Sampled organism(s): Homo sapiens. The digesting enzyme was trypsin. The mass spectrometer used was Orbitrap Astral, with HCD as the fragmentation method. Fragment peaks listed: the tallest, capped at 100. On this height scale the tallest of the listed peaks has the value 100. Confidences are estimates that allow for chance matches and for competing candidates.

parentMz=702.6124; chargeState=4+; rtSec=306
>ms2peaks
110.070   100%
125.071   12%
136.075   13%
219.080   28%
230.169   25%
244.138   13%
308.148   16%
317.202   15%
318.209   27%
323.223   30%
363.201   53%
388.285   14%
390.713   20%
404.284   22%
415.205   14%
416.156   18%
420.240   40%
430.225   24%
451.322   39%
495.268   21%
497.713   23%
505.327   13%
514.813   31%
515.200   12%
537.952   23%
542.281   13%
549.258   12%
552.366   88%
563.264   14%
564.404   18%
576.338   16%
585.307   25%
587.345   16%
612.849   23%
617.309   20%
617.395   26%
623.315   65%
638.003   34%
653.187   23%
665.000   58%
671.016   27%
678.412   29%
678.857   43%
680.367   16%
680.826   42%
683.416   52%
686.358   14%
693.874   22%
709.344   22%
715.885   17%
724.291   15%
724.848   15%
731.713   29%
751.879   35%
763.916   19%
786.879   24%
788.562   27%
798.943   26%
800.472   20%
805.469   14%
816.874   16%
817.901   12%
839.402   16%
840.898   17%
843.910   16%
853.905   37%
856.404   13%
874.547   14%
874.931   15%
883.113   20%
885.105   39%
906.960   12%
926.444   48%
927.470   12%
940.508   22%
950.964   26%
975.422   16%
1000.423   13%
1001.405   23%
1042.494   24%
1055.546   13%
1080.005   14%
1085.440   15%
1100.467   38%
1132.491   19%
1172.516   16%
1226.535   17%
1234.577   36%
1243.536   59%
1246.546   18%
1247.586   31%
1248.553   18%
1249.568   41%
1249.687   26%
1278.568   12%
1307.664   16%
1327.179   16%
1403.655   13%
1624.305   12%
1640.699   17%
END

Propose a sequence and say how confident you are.
(tmtpro)-N(deam)K(tmtpro)EDQYDHLDAADMTK(tmtpro)
Reliability: firm, 98%

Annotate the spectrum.
imm. H at 110.070, imm. Y at 136.075, y4-H2O++ at 390.713, internal-YDH at 416.156, b1 at 420.240, y1 at 451.322, y2 at 552.366, b5++ at 612.849, b10+++ at 623.315, y3 at 683.416, b7++ at 751.879, y12++ at 856.404, y6 at 940.508, y7 at 1055.546, y10-NH3 at 1403.655